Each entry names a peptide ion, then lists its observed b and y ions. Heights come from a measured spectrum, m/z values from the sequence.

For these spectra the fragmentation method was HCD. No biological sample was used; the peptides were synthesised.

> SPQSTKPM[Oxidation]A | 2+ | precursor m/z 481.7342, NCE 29
185.092   290 "b2"
237.090   30 "y2"
313.151   80 "b3"
334.143   619 "y3"
389.692   70 "y7 2+"
400.183   50 "b4"
438.218   999 "y8 2+"
462.238   100 "y4"
563.286   170 "y5"
650.318   699 "y6"
778.376   410 "y7"

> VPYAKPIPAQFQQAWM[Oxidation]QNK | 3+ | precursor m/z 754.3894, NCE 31
147.113   170 "y1"
197.128   440 "b2"
261.156   400 "y2"
389.214   140 "y3"
431.229   160 "b4"
536.250   769 "y4"
559.324   330 "b5"
606.842   150 "b11 2+"
670.872   130 "b12 2+"
722.329   460 "y5"
746.854   130 "y12 2+"
769.461   769 "b7"
793.366   999 "y6"
921.425   599 "y7"
937.551   170 "b9"
1033.020   150 "y17 2+"
1049.483   170 "y8"
1065.609   350 "b10"
1196.552   360 "y9"
1340.736   130 "b12"

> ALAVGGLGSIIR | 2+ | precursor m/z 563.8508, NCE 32
175.119   40 "y1"
185.128   380 "b2"
256.166   430 "b3"
288.203   10 "y2"
355.234   30 "b4"
436.272   20 "y9 2+"
488.319   30 "y4"
545.341   190 "y5"
658.425   50 "y6"
715.446   200 "y7"
772.468   999 "y8"
871.536   330 "y9"
942.573   300 "y10"

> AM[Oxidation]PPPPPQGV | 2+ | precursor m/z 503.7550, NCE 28
118.086   170 "y1"
175.108   529 "y2"
219.080   839 "b2"
303.166   70 "y3"
316.133   70 "b3"
400.219   300 "y4"
413.185   430 "b4"
497.272   529 "y5"
510.238   829 "b5"
594.325   999 "y6"
607.291   539 "b6"
691.377   250 "y7"
704.344   70 "b7"
788.430   969 "y8"
832.402   140 "b8"
889.424   70 "b9"

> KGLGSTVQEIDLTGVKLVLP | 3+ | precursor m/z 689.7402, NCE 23
116.071   719 "y1"
229.155   210 "y2"
450.743   40 "b9 2+"
507.285   30 "b10 2+"
564.798   90 "b11 2+"
569.402   20 "y5"
621.340   50 "b12 2+"
643.377   40 "b7"
668.471   20 "y6"
671.864   70 "b13 2+"
700.375   30 "b14 2+"
725.492   70 "y7"
749.909   40 "b15 2+"
771.436   30 "b8"
813.957   40 "b16 2+"
826.540   60 "y8"
870.499   260 "b17 2+"
900.479   70 "b9"
920.033   839 "b18 2+"
976.575   999 "b19 2+"
1013.563   50 "b10"
1054.651   30 "y10"
1128.589   60 "b11"
1241.674   40 "b12"
1342.721   30 "b13"
1498.811   20 "b15"

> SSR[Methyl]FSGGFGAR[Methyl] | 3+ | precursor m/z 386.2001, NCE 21
159.100   20 "y3 2+"
189.135   70 "y1"
232.634   280 "y4 2+"
260.172   90 "y2"
261.145   40 "y5 2+"
289.656   20 "y6 2+"
290.148   50 "b5 2+"
317.193   999 "y3"
318.659   20 "b6 2+"
333.172   70 "y7 2+"
345.188   40 "b3"
347.169   20 "b7 2+"
406.706   430 "y8 2+"
420.704   40 "b8 2+"
464.262   250 "y4"
491.764   60 "y9 2+"
492.257   70 "b4"
521.283   180 "y5"
535.281   170 "y10 2+"
578.305   190 "y6"
579.289   110 "b5"
636.310   150 "b6"
665.337   50 "y7"
693.331   470 "b7"
840.400   30 "b8"

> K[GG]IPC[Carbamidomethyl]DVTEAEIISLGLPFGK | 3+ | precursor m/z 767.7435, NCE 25
147.113   20 "y1"
204.134   100 "y2"
351.203   30 "y3"
356.229   380 "b2"
414.208   10 "b6 2+"
448.255   729 "y4"
464.731   20 "b7 2+"
466.284   40 "y9 2+"
522.826   20 "y10 2+"
529.253   70 "b8 2+"
561.340   230 "y5"
564.771   150 "b9 2+"
618.361   999 "y6"
629.293   519 "b10 2+"
685.835   430 "b11 2+"
731.445   330 "y7"
742.377   140 "b12 2+"
785.893   130 "b13 2+"
818.477   789 "y8"
827.408   100 "b6"
842.435   20 "b14 2+"
870.945   170 "b15 2+"
927.487   30 "b16 2+"
928.456   50 "b7"
931.561   549 "y9"
973.501   170 "y18 2+"
1044.645   150 "y10"
1057.498   70 "b8"
1128.535   130 "b9"
1173.688   100 "y11"
1244.725   50 "y12"
1257.578   290 "b10"
1370.662   110 "b11"
1373.767   10 "y13"

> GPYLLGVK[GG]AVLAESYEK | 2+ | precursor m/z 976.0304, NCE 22
147.113   90 "y1"
318.145   160 "b3"
431.229   240 "b4"
439.219   80 "y3"
526.251   170 "y4"
544.313   589 "b5"
655.293   100 "y5"
700.403   350 "b7"
726.330   360 "y6"
817.462   190 "y14 2+"
839.415   270 "y7"
898.993   130 "y15 2+"
938.483   230 "y8"
942.541   280 "b8"
947.520   120 "y16 2+"
1009.520   420 "y9"
1013.578   160 "b9"
1112.646   200 "b10"
1225.730   140 "b11"
1251.658   450 "y10"
1350.726   130 "y11"
1407.748   999 "y12"
1425.810   130 "b13"
1520.832   240 "y13"

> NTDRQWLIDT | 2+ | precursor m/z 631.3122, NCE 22
120.066   80 "y1"
216.098   60 "b2"
235.092   689 "y2"
348.177   210 "y3"
401.186   110 "b6 2+"
457.728   589 "b7 2+"
461.261   70 "y4"
487.226   30 "b4"
514.270   340 "b8 2+"
571.783   430 "b9 2+"
615.284   90 "b5"
647.340   30 "y5"
801.364   330 "b6"
914.448   999 "b7"
931.500   20 "y7"
1027.532   899 "b8"
1046.526   60 "y8"
1142.559   70 "b9"